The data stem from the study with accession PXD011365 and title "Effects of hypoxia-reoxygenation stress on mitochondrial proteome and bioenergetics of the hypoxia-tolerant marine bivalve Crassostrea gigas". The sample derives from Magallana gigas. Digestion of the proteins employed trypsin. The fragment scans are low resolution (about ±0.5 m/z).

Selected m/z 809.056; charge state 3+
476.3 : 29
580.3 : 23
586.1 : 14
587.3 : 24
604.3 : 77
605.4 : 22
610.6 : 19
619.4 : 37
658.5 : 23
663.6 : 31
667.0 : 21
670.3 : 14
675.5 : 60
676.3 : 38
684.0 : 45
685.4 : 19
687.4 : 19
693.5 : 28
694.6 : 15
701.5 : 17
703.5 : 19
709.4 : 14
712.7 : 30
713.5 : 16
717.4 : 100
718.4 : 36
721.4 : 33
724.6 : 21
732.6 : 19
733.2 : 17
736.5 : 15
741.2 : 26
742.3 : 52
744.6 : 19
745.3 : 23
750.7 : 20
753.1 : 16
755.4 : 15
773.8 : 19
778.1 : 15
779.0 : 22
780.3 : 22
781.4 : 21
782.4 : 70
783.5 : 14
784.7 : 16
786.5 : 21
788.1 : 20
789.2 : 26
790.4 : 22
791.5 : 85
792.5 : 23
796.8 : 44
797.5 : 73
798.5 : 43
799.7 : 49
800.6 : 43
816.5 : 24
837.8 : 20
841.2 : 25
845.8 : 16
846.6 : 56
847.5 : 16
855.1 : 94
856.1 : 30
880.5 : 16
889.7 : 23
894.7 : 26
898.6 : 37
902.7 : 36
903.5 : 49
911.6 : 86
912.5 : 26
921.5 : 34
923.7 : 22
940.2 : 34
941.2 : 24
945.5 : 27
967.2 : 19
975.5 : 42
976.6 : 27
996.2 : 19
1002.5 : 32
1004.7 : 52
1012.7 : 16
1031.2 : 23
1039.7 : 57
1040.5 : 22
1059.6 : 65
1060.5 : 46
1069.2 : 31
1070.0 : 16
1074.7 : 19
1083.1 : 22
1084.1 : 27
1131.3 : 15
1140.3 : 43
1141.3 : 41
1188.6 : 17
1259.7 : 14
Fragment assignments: 476.3 y4, 604.3 y5, 717.4 y6, 816.5 y7, 945.5 y8, 1002.5 y9, 1059.6 y10, 1188.6 y11, 1259.7 y12, 687.4 y13 2+, 753.1 y14 2+, 923.7 y17 2+, 580.3 b5, 693.5 b6, 921.5 b8, 619.4 b11 2+, 684.0 b12 2+, 712.7 b13 2+, 741.2 b14 2+, 855.1 b16 2+, 911.6 b17 2+, 975.5 b18 2+, 1039.7 b19 2+, 1083.1 b20 2+, 1140.3 b21 2+, 605.4 y5 isotope, 694.6 b6 isotope, 718.4 y6 isotope, 1060.5 y10 isotope
Ranked matches:
#1 SHQNILNNMNAEGGEVIQQSNK: near certain
PTMs: none
Bonds covered: 16 of 21
From protein: Dystrophin (A0A8W8JFQ6)
Location: 2242-2263
Organism: Magallana gigas
Order not fixed by the main ion series: S1-I5